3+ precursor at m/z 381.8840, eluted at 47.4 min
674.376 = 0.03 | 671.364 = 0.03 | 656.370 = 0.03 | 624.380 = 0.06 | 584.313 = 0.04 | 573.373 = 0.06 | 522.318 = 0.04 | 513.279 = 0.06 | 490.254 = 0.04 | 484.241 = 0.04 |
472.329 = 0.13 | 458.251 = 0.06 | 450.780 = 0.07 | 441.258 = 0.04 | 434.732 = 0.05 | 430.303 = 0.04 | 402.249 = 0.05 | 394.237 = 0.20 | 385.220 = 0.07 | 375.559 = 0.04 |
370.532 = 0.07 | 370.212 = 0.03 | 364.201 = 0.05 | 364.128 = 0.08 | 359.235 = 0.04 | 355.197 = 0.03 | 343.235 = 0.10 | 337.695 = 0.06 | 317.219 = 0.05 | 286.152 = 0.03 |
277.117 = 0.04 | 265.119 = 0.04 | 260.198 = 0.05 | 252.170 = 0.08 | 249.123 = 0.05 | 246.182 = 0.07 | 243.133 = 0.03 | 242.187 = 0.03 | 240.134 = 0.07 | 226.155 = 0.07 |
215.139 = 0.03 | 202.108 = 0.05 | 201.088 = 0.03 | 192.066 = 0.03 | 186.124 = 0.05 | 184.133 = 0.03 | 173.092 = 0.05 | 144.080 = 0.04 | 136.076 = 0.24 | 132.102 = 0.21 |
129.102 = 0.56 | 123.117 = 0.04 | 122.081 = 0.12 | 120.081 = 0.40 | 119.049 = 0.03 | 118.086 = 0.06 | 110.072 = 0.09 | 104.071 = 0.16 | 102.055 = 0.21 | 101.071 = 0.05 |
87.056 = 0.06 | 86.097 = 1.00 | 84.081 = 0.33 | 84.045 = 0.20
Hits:
#1 KEPESTLRAL: 99%
Chemical formula: C49H86N14O17
Error: +0.6 ppm
Matched intensity: 36%
Bond coverage: 5 of 9
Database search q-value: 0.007
From protein: RNA-binding protein 25 (RBM25, P49756)
Organism: Homo sapiens
Annotated peaks: y1 at 132.10; y4 at 472.33; y5 at 573.37; b3 at 355.20; b4 at 484.24; b2-H2O at 240.13; imm(E-H2O) at 84.05; imm(K-NH3) at 84.08; imm(L/I) at 86.10; imm(E) at 102.06

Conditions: Sample origin: Homo sapiens. The experiment did not involve protease digestion of the sample. Spectra were acquired by HCD fragmentation; the instrument was Q Exactive.